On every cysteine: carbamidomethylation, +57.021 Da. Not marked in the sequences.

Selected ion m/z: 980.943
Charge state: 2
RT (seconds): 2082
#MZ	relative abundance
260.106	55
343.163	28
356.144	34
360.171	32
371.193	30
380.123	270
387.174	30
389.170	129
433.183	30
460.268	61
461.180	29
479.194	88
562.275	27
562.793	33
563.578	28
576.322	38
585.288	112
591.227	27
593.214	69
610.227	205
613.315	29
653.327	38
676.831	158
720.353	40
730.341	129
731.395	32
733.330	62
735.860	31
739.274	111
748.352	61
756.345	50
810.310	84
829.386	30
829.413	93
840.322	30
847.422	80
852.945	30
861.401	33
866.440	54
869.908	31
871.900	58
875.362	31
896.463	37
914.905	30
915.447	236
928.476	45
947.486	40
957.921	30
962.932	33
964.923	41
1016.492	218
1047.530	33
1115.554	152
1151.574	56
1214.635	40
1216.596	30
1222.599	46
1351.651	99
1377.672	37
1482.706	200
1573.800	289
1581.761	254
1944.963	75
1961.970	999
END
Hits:
* VITDAHQTDGLAEMVCSN, probability 0.90
Mods: only the fixed ones
Intensity explained: 31%
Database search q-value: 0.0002
Protein match: Methylenetetrahydrofolate--tRNA-(uracil-5-)-methyltransferase TrmFO (trmFO, Q9A566)
Species: Caulobacter vibrioides
Neutral mass: 1959.871 Da
Termini: one end was not made by the enzyme
Peak annotations: 380.123 [y3] | 479.194 [y4] | 610.227 [y5] | 739.274 [y6] | 810.310 [y7] | 866.440 [b8] | 1151.574 [b11] | 1222.599 [b12] | 1351.651 [b13] | 1482.706 [b14] | 1581.761 [b15] | 914.905 [b17 2+] | 461.180 [y4-H2O] | 593.214 [y5-NH3] | 748.352 [b7-NH3] | 733.330 [b14-NH3 2+] | 371.193 [GLAE internal]

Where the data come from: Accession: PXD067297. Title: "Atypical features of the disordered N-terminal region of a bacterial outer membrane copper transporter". The biological source of the sample is Caulobacter vibrioides NA1000. Cleaved with trypsin. Instrument for these spectra: timsTOF Pro.